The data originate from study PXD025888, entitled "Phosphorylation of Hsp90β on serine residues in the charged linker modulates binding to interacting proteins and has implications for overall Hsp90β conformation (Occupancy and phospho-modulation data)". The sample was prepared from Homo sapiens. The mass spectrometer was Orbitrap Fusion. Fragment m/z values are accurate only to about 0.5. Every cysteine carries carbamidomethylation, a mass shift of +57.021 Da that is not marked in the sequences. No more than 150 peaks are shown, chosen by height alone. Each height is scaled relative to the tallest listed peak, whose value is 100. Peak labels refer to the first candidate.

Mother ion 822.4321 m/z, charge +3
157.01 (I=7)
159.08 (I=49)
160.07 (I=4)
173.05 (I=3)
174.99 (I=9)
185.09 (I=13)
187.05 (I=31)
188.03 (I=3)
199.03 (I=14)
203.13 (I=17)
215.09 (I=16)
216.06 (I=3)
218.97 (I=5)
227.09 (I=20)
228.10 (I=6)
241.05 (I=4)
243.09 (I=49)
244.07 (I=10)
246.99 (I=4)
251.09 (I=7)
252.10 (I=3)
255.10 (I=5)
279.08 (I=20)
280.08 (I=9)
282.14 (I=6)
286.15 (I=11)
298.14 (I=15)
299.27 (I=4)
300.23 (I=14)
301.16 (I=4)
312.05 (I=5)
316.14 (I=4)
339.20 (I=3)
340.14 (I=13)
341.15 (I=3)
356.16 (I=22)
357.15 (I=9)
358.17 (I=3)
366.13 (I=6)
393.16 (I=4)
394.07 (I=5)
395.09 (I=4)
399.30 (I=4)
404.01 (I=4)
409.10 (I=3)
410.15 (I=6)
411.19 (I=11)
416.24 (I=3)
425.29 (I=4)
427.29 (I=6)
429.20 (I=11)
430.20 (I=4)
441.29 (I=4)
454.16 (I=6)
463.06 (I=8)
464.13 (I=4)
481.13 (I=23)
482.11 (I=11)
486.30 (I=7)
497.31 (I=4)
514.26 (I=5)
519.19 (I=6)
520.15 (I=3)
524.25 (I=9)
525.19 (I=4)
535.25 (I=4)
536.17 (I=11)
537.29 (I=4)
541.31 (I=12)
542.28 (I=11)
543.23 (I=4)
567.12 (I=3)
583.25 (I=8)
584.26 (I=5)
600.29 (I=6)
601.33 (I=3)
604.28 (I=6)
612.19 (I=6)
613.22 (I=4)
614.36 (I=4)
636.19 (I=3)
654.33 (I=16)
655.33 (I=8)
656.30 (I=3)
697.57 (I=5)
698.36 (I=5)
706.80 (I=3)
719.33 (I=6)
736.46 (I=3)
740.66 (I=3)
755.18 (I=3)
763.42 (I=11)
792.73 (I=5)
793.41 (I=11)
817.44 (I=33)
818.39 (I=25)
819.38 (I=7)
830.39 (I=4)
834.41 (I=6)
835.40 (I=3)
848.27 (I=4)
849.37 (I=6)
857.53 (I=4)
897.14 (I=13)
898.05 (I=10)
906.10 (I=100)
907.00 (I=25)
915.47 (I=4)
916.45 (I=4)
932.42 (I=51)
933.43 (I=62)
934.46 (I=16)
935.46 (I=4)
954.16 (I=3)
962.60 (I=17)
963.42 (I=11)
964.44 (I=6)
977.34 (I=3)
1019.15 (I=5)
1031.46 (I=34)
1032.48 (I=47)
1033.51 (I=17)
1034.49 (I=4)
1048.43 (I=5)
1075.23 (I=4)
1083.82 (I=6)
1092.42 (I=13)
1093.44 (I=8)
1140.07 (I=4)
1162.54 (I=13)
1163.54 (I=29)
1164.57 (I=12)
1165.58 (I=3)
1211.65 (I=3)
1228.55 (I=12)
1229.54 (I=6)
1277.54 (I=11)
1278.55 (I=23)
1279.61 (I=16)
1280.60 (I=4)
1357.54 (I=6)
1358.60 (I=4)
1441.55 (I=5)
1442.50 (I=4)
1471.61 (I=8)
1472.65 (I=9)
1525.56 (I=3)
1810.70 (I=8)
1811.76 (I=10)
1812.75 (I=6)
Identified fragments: 159.08 (a2) | 187.05 (b2) | 282.14 (b3-H2O) | 286.15 (y2) | 300.23 (b3) | 399.30 (y3) | 411.19 (b4-H2O) | 429.20 (b4) | 430.20 (b4 M+1) | 486.30 (y4) | 524.25 (b5-H2O) | 525.19 (b5-H2O M+1) | 600.29 (y5) | 736.46 (y12^2) | 763.42 (y6) | 817.44 (y7-NH3) | 834.41 (y7) | 835.40 (y7 M+1) | 857.53 (y14^2) | 897.14 (y15-H2O^2) | 906.10 (y15^2) | 933.43 (b16^2) | 962.60 (y16^2) | 1019.15 (y17^2) | 1092.42 (y9) | 1093.44 (y9 M+1) | 1140.07 (y19^2) | 1228.55 (y10) | 1229.54 (y10 M+1) | 1357.54 (y11) | 1358.60 (y11 M+1) | 1471.61 (y12) | 1472.65 (y12 M+1) | 1810.70 (y15) | 1811.76 (y15 M+1)
Peptide matches:
#1 SVLELIPELNEK[Label:13C(6)15N(2)]EEAYNSLMK[Label:13C(6)15N(2)], 0.99
Elemental formula: C96[13C]12H177N21[15N]4O37S | Theoretical neutral mass: 2464.2742 Da | Mass error: +0.1 ppm | Share of listed intensity explained: 33% | Backbone bonds with an ion: 16 of 20 | Order not fixed by the main ion series: S1-V2, E8-L9, M20-K21